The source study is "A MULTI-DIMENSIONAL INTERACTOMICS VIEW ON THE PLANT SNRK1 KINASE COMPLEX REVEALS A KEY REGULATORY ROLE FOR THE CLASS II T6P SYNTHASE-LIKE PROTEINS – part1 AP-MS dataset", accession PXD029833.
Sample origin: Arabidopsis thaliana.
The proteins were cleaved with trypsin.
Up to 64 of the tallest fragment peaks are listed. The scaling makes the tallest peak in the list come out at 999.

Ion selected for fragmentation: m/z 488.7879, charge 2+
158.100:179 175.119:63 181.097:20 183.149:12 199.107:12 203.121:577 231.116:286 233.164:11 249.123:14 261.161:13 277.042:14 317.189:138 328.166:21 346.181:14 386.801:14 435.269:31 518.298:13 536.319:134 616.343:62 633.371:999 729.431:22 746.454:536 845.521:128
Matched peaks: {"175.119": "y(1) +R", "435.269": "y(3) +FL", "536.319": "y(4) +T", "633.371": "y(5) +P", "317.189": "y(5)^2", "746.454": "y(6) +L", "845.521": "y(7) +V", "231.116": "b(2) +MV", "616.343": "y(5)-NH3", "729.431": "y(6)-NH3", "203.121": "a(2)", "181.097": "int PT-H2O", "199.107": "int PT", "233.164": "int FL-CO", "249.123": "int TF", "261.161": "int FL"}
Putative peptide: MVLPTFLR (firm)
Modified residues: none | Elemental formula: C46H77N11O10S | Monoisotopic mass: 975.5576 Da | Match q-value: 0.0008 | Precursor neutral mass: 975.561 Da | Termini: one end was not made by the enzyme